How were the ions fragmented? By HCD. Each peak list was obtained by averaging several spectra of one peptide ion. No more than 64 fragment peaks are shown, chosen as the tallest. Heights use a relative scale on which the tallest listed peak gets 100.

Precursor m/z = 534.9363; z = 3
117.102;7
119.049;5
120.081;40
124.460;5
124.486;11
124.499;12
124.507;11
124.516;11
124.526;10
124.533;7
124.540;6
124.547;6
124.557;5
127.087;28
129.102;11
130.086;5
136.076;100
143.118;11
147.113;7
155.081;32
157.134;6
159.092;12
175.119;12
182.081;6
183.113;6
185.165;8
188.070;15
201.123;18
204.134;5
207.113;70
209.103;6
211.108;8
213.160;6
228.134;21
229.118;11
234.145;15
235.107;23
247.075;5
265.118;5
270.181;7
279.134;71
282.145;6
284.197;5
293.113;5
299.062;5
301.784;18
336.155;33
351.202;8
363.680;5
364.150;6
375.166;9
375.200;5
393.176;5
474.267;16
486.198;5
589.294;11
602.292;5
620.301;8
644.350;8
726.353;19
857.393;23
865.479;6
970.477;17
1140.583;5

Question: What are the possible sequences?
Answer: AYEVAVIMHDGLER [0.99]

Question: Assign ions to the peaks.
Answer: Imm-Y = 136.076, y1 = 175.119, a2 = 207.113, b2 = 235.107, internal VAV = 270.181, internal AVI = 284.197, a3 = 336.155, y6++ = 363.680, b3 = 364.150, y4 = 474.267, y5 = 589.294, y6 = 726.353, y7 = 857.393, y8 = 970.477, y10 = 1140.583

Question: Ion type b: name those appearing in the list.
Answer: b2 and b3.